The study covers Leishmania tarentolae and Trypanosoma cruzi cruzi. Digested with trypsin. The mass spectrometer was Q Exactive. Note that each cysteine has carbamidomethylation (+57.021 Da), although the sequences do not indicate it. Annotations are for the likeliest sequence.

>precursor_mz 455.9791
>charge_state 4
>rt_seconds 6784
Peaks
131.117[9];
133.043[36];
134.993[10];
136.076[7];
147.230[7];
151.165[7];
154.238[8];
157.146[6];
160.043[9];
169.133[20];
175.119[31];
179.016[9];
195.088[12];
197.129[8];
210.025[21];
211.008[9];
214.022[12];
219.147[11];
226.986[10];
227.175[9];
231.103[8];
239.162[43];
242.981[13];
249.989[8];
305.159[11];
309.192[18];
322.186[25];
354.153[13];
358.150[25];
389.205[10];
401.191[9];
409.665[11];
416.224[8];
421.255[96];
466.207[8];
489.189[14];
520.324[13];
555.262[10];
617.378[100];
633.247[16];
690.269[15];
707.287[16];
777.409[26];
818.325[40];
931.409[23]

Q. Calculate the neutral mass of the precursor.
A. 1819.887 Da, which is the difference m/z − 1.00728 multiplied by 4.

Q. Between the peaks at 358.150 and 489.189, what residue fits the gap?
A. Delta = 131.039; match: methionine (M) (residue mass 131.040).

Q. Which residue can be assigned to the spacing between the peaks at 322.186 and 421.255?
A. The distance between the peaks is 99.069, which fits the residue mass of valine (V), 99.068.

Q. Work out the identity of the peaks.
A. imm. C(cam) = 133.043, imm. Y = 136.076, internal-PV-CO = 169.133, y1 = 175.119, b2 = 195.088, internal-PV = 197.129, internal-LL = 227.175, y2-NH3 = 305.159, y5^2+ = 309.192, y2 = 322.186, b3 = 358.150, y6^2+ = 389.205, b8^2+ = 409.665, y3 = 421.255, b9^2+ = 466.207, b4 = 489.189, y4 = 520.324, y5 = 617.378, b6 = 633.247, b7 = 690.269, y6 = 777.409, b8 = 818.325, b9 = 931.409

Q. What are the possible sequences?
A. GHYMSGGQLLCPVVFR
Probability correct: 0.99

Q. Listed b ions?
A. b2, b3, b4, b6, b7, b8 and b9.

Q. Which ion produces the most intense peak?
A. Peak at m/z 617.378, assigned y5: the last 5 residues (PVVFR), charge 1+.

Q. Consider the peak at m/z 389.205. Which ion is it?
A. m/z 389.205 is labelled y6^2+, which refers to the last 6 residues (CPVVFR), charge 2+.

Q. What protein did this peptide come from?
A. Pyruvate dehydrogenase E1 component subunit beta (C3747_20g79, A0A2V2XA32, Trypanosoma cruzi), residues 119 to 134; the same sequence is also encoded elsewhere (other genes: 2).